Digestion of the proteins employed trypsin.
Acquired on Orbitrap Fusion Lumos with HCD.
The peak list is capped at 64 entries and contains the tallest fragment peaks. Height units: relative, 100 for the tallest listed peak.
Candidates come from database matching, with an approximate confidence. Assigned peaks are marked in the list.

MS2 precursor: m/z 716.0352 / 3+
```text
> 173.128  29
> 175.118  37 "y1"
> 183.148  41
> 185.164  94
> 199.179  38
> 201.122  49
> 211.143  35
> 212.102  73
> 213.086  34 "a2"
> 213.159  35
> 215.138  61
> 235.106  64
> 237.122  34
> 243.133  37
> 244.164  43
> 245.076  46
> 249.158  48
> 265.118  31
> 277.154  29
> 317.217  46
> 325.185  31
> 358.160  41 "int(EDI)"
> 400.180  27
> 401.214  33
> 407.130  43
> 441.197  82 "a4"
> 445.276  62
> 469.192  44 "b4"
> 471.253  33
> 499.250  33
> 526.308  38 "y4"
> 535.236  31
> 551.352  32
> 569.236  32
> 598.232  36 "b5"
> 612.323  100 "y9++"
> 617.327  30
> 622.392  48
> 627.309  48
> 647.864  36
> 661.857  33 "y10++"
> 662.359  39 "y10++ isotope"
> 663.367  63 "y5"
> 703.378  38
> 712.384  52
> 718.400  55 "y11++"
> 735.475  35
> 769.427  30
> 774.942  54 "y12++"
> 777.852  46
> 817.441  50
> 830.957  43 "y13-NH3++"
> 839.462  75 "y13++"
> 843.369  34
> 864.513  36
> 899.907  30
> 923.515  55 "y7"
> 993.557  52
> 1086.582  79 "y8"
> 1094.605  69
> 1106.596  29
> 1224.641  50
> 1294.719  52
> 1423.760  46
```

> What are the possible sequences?
[Gln->pyro-Glu]-QEDIELLVHYFLHLHTR
Probability: 99%

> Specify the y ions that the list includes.
y1, y4, y5, y7, y8, y9, y10, y11, y12 and y13.

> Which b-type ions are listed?
b4 and b5.

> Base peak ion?
It is y9++ at m/z 612.323: the last 9 residues (HYFLHLHTR), charge 2+.

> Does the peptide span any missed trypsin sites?
Count: 0.